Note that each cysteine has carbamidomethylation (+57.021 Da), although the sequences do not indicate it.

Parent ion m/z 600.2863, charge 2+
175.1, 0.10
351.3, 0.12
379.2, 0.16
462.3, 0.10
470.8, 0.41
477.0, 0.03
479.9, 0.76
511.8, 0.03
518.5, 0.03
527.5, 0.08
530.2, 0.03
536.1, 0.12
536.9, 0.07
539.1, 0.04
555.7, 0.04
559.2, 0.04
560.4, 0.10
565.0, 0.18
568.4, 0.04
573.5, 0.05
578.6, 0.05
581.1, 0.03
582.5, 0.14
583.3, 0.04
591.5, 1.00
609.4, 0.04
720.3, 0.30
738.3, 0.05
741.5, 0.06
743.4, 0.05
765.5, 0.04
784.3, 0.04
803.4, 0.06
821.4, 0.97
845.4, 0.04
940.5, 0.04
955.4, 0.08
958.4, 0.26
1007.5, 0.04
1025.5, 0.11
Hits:
- AGLHTEETADR (0.99)
Chemical formula: C48H78N16O20
Calculated mass: 1198.5578 Da
Intensity explained: 80%
Neutral mass: 1198.558 Da
Residues whose order the peaks leave open: G2-L3, T8-D10
Marked peaks:
591.5	precursor-H2O^2+
821.4	y(7)
479.9	y(8)^2+
470.8	y(8)-H2O^2+
720.3	y(6)
958.4	y(8)
565.0	y(10)^2+
379.2	b(4)
351.3	a(4)
1025.5	b(10)
462.3	y(4)
175.1	y(1)
527.5	y(9)-H2O^2+
803.4	y(7)-H2O
738.3	b(7)
940.5	y(8)-H2O
1007.5	b(10)-H2O
609.4	b(6)

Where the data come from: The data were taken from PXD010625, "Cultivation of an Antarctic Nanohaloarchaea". Sample details: run type: fraction series; organism: Candidatus Nanohaloarchaeum antarcticus with Halorubrum lacusprofundi (enrichment co-culture); material: cells (whole cell protein extract); extract: SDS-PAGE gel slice, in-gel trypsin digest; fraction: gel slice below 52 kDa. Proteolysis: trypsin. The instrument in this experiment was Orbitrap Fusion Lumos. Fragments were measured at unit resolution, so match them within 0.5 m/z.